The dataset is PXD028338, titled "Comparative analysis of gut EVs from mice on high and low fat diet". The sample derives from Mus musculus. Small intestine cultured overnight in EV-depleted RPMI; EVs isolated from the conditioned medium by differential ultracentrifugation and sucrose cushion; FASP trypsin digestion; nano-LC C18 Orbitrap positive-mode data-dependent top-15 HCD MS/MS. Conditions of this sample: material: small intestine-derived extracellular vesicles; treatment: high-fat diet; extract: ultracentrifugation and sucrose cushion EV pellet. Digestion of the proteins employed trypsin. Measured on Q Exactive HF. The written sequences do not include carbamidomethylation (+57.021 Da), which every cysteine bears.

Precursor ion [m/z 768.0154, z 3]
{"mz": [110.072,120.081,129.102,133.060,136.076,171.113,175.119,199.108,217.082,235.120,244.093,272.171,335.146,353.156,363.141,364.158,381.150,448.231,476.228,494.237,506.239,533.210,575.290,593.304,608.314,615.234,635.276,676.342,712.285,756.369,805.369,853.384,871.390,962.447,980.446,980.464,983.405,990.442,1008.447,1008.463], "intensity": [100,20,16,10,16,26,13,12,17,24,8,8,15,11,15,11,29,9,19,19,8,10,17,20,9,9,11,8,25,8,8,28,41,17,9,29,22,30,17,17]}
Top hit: EGGHIVYDHLPTPSSPHESEN [99%]
Mods: none | Chemical formula: C99H144N28O36 | Mass error: -2.4 ppm | Cleavages seen: 11 of 20 | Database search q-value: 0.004 | Taxon: Mus musculus | Precursor neutral mass: 2301.024 Da | Specificity: one end was not made by the enzyme
Fragment annotation:
  110.072 Imm-H
  133.060 y1
  136.076 Imm-Y
  171.113 internal PT-CO
  199.108 internal PT
  217.082 internal ES
  235.120 internal PH
  244.093 b3
  353.156 a4
  363.141 b4-H2O
  364.158 internal PHE
  381.150 b4
  476.228 b5-H2O
  494.237 b5
  575.290 b6-H2O
  593.304 b6
  615.234 y5
  635.276 internal PSSPHE
  712.285 y6
  756.369 b7
  853.384 b8-H2O
  871.390 b8
  983.405 y9
  990.442 b9-H2O
  1008.447 b9